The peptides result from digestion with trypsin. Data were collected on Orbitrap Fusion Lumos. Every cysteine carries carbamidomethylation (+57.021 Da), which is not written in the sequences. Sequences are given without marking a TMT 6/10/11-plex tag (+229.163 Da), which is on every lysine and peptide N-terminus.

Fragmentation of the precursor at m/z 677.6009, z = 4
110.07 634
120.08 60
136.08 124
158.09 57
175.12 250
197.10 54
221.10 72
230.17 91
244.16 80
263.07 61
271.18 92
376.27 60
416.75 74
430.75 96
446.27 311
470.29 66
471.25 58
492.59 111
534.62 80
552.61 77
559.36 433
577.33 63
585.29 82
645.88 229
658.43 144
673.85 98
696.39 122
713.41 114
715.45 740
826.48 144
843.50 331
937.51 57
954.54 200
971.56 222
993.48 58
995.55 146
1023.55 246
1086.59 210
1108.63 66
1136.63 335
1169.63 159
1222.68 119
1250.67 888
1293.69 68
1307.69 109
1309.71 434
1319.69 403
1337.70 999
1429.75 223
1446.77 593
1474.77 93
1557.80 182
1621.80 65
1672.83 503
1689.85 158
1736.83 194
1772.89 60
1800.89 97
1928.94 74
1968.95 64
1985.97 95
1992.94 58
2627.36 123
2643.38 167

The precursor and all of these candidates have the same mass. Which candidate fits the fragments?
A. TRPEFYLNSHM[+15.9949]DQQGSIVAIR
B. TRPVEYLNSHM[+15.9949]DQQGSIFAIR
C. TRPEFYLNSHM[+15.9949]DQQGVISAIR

C fits best. Compare the matched b and y ions: 17 for A, 2 for B and 19 for C.

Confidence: 0.99
Annotation:
110.07: immonium H
120.08: immonium F
136.08: immonium Y
158.09: y(1)-NH3
175.12: y(1)
230.17: intact tag
244.16: b(2)++
263.07: int. M[+15.9949]D
271.18: y(2)-NH3
430.75: b(5)++
446.27: y(4)
470.29: b(2)-NH3
559.36: y(5)
658.43: y(6)
696.39: b(4)-NH3
713.41: b(4)
715.45: y(7)
826.48: y(8)-NH3
843.50: y(8)
954.54: y(9)-NH3
971.56: y(9)
995.55: a(6)
1023.55: b(6)
1086.59: y(10)
1108.63: a(7)
1136.63: b(7)
1169.63: y(11)-CH4SO
1222.68: a(8)
1250.67: b(8)
1309.71: a(9)
1319.69: b(9)-H2O
1337.70: b(9)
1446.77: a(10)
1474.77: b(10)
1557.80: b(11)-CH4SO
1621.80: b(11)
1672.83: b(12)-CH4SO
1736.83: b(12)
1800.89: b(13)-CH4SO
1928.94: b(14)-CH4SO
1985.97: b(15)-CH4SO
1992.94: b(14)